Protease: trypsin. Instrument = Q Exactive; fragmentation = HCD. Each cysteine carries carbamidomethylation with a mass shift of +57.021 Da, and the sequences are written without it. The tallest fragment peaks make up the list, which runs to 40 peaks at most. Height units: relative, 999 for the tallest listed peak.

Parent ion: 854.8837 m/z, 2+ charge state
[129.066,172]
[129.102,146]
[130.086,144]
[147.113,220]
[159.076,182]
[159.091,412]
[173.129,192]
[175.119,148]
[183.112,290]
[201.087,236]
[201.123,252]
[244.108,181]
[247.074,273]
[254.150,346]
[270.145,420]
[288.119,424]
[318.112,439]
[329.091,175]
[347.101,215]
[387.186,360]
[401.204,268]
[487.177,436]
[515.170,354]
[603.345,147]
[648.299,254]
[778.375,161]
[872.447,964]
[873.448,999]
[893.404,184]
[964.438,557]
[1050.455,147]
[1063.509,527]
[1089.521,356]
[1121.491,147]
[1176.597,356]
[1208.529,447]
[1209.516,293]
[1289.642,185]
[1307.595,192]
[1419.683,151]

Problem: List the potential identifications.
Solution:
  ECGWIVADCTAEGLK (0.99)

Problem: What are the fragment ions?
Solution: 129.102 -> y1-H2O, 130.086 -> y1-NH3, 147.113 -> y1, 159.091 -> imm W, 329.091 -> b3-H2O, 347.101 -> b3, 515.170 -> b4-H2O, 778.375 -> y7, 893.404 -> y8, 964.438 -> y9, 1063.509 -> y10, 1176.597 -> y11, 1419.683 -> y13
Another precursor seems to contribute: ISAEVSAECLGEEWK, charge 2, m/z 854.40; its peaks: 201.123 -> b2, 401.204 -> b4, 648.299 -> y5, 1050.455 -> y8, 1121.491 -> y9, 1208.529 -> y10, 1307.595 -> y11